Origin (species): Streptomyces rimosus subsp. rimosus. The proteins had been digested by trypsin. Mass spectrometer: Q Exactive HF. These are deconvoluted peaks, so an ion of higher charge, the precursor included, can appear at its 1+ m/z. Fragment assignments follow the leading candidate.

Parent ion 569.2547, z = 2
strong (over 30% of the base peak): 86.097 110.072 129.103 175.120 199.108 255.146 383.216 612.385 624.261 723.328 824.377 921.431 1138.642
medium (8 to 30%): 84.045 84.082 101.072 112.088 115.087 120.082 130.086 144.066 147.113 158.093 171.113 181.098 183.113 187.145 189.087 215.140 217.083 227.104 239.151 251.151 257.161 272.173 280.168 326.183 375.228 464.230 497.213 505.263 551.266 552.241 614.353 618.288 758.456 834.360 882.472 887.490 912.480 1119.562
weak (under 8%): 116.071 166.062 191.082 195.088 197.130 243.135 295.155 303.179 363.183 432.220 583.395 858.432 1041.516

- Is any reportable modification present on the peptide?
  Yes. Present: carbamidomethylation on C6.

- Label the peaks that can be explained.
  921.431 = y8, 175.120 = y1, 824.377 = y7, 723.328 = y6, 624.261 = y5, 189.087 = a2, 158.093 = y1-NH3, 464.230 = y4, 112.088 = immonium R-NH3, 217.083 = b2, 363.183 = y3

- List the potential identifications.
  DTPTVC(cam)TGMR
Estimated confidence: 99%

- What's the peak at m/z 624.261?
  m/z 624.261 is y5: the last 5 residues (CTGMR), charge 1+.

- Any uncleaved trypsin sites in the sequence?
  No site was missed.

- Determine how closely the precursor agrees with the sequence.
  The deviation from the calculated m/z of 569.2550 is -0.5 ppm.